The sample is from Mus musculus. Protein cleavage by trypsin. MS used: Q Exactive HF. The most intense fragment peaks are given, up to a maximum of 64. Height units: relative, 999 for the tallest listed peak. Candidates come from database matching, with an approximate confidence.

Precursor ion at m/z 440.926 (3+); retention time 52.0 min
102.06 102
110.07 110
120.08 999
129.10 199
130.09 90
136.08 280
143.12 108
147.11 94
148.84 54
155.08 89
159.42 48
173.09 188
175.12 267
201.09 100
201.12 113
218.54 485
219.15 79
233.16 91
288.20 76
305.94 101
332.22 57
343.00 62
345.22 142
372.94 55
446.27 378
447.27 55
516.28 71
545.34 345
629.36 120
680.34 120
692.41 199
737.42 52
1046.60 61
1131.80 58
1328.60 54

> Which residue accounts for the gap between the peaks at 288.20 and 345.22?
gap=57.02; residue=glycine (G); residue mass=57.02

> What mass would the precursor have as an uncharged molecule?
Multiplying (m/z − 1.00728) by 3 gives a neutral mass of 1319.756 Da.

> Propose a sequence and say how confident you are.
KTSAQLFVTGIR
How sure: confident, 99%

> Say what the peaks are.
120.08 imm. F | 175.12 y1+ | 201.12 internal VT | 288.20 y2+ | 345.22 y3+ | 446.27 y4+ | 516.28 b5+ | 545.34 y5+ | 629.36 b6+ | 692.41 y6+

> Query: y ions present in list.
y1, y2, y3, y4, y5 and y6.

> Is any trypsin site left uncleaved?
1 found, after K1.

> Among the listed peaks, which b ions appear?
b5 and b6.

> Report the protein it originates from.
Titin (Ttn, A2ASS6), residues 13351 to 13362.